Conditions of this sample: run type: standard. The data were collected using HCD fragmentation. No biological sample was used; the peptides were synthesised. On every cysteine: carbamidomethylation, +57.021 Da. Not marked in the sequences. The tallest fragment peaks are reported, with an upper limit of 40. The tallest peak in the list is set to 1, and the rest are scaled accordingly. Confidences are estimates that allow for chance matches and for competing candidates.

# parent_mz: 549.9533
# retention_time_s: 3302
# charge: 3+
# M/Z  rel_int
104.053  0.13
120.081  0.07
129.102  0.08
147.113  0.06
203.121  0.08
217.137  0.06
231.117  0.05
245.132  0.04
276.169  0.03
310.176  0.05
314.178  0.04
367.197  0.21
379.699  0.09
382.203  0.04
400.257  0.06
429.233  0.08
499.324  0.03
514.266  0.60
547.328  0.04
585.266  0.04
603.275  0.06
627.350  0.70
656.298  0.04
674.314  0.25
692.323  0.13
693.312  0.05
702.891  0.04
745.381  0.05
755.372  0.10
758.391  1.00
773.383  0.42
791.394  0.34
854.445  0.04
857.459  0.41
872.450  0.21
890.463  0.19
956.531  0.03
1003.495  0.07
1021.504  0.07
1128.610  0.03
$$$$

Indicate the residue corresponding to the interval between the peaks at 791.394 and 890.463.
The peaks are 99.069 apart, matching valine (V) with residue mass 99.068.

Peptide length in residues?
Length: 14 residues.

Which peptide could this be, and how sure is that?
EDFKTAVVMLFGYK
Confidence: confident, 99%

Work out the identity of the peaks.
ion	m/z
Imm-M	104.053
Imm-F	120.081
y1-H2O	129.102
y1	147.113
internal VM-CO	203.121
internal ML-CO	217.137
internal VM	231.117
internal ML	245.132
internal FK	276.169
y2	310.176
y5 2+	314.178
y3	367.197
y6 2+	379.699
internal KTAV	400.257
y7 2+	429.233
y4	514.266
b5-H2O	603.275
y5	627.350
b6-H2O	674.314
b6	692.323
y6	758.391
b7-H2O	773.383
b7	791.394
y7	857.459
b8-H2O	872.450
b8	890.463
y8	956.531
b9-H2O	1003.495
b9	1021.504
y10	1128.610

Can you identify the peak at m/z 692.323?
The ion observed at m/z 692.323 is b6. It represents the first 6 residues (EDFKTA), charge 1+.